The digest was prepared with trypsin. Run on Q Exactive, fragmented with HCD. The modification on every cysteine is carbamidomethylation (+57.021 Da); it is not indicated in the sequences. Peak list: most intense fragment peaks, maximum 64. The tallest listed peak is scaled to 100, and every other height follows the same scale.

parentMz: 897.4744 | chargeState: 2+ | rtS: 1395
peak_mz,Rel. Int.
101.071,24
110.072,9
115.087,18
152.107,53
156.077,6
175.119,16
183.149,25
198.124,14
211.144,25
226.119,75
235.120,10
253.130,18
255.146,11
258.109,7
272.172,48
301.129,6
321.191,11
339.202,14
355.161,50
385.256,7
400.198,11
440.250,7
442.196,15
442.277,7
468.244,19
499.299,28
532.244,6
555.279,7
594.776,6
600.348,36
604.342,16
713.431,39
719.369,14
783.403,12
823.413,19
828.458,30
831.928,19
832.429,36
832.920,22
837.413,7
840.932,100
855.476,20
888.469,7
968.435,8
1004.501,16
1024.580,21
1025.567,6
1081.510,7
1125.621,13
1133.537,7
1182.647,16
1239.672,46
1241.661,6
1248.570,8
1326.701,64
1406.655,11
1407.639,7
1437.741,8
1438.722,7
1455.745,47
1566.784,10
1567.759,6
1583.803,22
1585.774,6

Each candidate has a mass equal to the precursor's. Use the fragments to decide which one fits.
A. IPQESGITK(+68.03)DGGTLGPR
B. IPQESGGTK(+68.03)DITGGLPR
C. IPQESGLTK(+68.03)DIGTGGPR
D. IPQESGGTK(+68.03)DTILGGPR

IPQESGGTK(+68.03)DITGGLPR (B).

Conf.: very strong
Peak assignments:
Imm-Q: 101.071
y1: 175.119
a2: 183.149
int PQ-CO: 198.124
b2: 211.144
int PQ: 226.119
y2-NH3: 255.146
int QE: 258.109
y2: 272.172
b3-H2O: 321.191
b3: 339.202
int PQE: 355.161
y3: 385.256
a4: 440.250
int PQES: 442.196
y4: 442.277
b4: 468.244
y5: 499.299
b5: 555.279
y6: 600.348
y7: 713.431
y14-H2O++: 719.369
y15-H2O++: 783.403
y8: 828.458
y16-H2O++: 831.928
y16-H2O++ iso1: 832.429
y16++: 840.932
parent-H2O++: 888.469
y9: 1024.580
b10: 1081.510
y10: 1125.621
y11: 1182.647
y12: 1239.672
y13: 1326.701
y14-H2O: 1437.741
y14-NH3: 1438.722
y14: 1455.745
y15-NH3: 1566.784
y15: 1583.803